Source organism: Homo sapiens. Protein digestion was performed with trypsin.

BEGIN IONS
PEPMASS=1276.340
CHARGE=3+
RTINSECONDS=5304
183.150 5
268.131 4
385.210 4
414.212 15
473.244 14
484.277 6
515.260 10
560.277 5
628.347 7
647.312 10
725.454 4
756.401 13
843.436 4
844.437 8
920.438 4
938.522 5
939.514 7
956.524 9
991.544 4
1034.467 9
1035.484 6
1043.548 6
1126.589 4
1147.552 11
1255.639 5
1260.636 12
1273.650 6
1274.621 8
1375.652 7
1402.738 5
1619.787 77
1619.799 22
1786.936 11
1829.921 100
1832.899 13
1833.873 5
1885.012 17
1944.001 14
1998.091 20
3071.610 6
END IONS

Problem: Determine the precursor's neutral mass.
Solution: M = (m/z − 1.00728) × 3 = 3825.998 Da.

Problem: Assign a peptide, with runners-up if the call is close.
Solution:
1. YLHTLQSLSTEKPSTVVLPLPFDLLNC(+57.02)LSSPSNR [0.99]

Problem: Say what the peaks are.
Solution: 473.244 y4, 560.277 y5, 647.312 y6, 920.438 y8, 1034.467 y9, 1147.552 y10, 1260.636 y11, 1375.652 y12, 1619.787 y14, 1829.921 y16, 3071.610 y28, 414.212 b3, 515.260 b4, 628.347 b5, 756.401 b6, 843.436 b7, 956.524 b8, 1043.548 b9, 1273.650 b11, 1885.012 b17, 1998.091 b18, 938.522 b8-H2O, 1126.589 b10-H2O, 1255.639 b11-H2O, 385.210 internal PSTV, 484.277 internal PSTVV

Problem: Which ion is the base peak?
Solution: m/z 1829.921: y16, the last 16 residues (PLPFDLLNCLSSPSNR), charge 1+.

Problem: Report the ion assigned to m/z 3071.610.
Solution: m/z 3071.610 is assigned as y28, that is, the last 28 residues (SLSTEKPSTVVLPLPFDLLNCLSSPSNR), charge 1+.

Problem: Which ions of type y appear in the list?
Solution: y4, y5, y6, y8, y9, y10, y11, y12, y14, y16 and y28.

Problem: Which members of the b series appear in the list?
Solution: b3, b4, b5, b6, b7, b8, b9, b11, b17 and b18.